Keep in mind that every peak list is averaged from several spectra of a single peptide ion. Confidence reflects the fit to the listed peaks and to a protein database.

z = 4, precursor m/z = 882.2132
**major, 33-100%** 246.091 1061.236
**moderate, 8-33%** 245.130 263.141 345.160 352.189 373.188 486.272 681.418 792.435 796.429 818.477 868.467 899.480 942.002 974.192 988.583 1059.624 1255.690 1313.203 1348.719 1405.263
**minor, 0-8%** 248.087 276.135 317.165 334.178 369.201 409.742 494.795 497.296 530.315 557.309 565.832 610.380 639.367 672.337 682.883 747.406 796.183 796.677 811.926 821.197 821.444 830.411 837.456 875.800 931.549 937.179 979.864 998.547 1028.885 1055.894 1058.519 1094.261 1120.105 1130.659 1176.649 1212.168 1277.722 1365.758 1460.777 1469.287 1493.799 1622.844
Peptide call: MNVPFQLADSALDKLFLEESFAAGLHALKGHR
Certainty: 99%
Chemical formula: C160H249N43O45S; Bonds covered: 26 of 31; From protein: Phosphoserine aminotransferase (serC, P23721); Position in protein: 298-329; Taxon: Escherichia coli
Ions assigned:
* 245.130 = int PF
* 246.091 = b2
* 276.135 = int FQ
* 317.165 = a3
* 345.160 = b3
* 369.201 = y3
* 373.188 = int PFQ
* 409.742 = y7++
* 486.272 = int PFQL
* 494.795 = y9++
* 497.296 = y4
* 530.315 = y10++
* 557.309 = int PFQLA
* 565.832 = y11++
* 610.380 = y5
* 639.367 = y12++
* 672.337 = int PFQLAD
* 681.418 = y6
* 682.883 = y13++
* 747.406 = y14++
* 796.183 = y29++++
* 796.429 = y29++++ isotope
* 796.677 = y29++++ 2nd isotope
* 811.926 = y15++
* 818.477 = y7
* 837.456 = y23+++
* 868.467 = y16++
* 875.800 = y24+++
* 899.480 = y25+++
* 937.179 = y26+++
* 942.002 = y17++
* 979.864 = y27+++
* 988.583 = y9
* 998.547 = y18++
* 1028.885 = y28+++
* 1059.624 = y10
* 1061.236 = y29+++
* 1094.261 = y30+++
* 1120.105 = y20++
* 1130.659 = y11
* 1176.649 = y21++
* 1212.168 = y22++
* 1255.690 = y23++
* 1277.722 = y12
* 1313.203 = y24++
* 1348.719 = y25++
* 1405.263 = y26++
* 1460.777 = y27-NH3++
* 1469.287 = y27++
* 1493.799 = y14
* 1622.844 = y15

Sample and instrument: The biological source of the sample is Escherichia coli. Fragmentation by HCD.